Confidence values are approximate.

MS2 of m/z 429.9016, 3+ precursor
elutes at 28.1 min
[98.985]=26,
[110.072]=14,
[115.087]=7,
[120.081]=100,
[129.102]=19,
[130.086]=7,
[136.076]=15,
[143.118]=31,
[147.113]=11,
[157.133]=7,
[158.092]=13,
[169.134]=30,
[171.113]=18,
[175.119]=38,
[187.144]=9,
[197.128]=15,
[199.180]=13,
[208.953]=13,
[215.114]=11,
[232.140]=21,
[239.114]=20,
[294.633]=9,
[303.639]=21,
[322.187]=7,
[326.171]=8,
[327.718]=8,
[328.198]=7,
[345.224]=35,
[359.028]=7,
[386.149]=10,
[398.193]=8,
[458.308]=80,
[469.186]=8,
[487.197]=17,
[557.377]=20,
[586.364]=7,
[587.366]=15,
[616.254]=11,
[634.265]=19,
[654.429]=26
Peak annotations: 175.119 -> y1 +R, 232.140 -> y2 +G, 345.224 -> y3 +L, 458.308 -> y4 +L, 557.377 -> y5 +V, 654.429 -> y6 +P, 327.718 -> y6^2, 239.114 -> b2 +TH, 386.149 -> b3 +M(+15.99), 487.197 -> b4 +T, 634.265 -> b5 +F, 158.092 -> y1-NH3, 215.114 -> y2-NH3, 328.198 -> y3-NH3, 469.186 -> b4-H2O, 616.254 -> b5-H2O, 143.118 -> internal LG-CO, 169.134 -> internal PV-CO, 171.113 -> internal LG, 197.128 -> internal PV, 110.072 -> immonium H, 120.081 -> immonium F
Candidate sequences:
- THM(+15.99)TFPVLLGR, probability 0.99
Modifications: oxidation on M3 | Calculated monoisotopic mass: 1286.6805 Da | Precursor error: +1.9 ppm | Matched intensity: 73% | Cleavages seen: 9 of 10 | Taxon: Aliivibrio salmonicida | Precursor neutral mass: 1286.683 Da | Order not fixed by the main ion series: T1-H2

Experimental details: Sampled organism(s): Aliivibrio salmonicida LFI1238. Conditions of this sample: strain: LFI1238; medium: minimal medium with 1% beta-chitin as sole carbon source; time: mid-exponential phase. Proteins were subjected to digestion with trypsin. Setup: Q Exactive, HCD.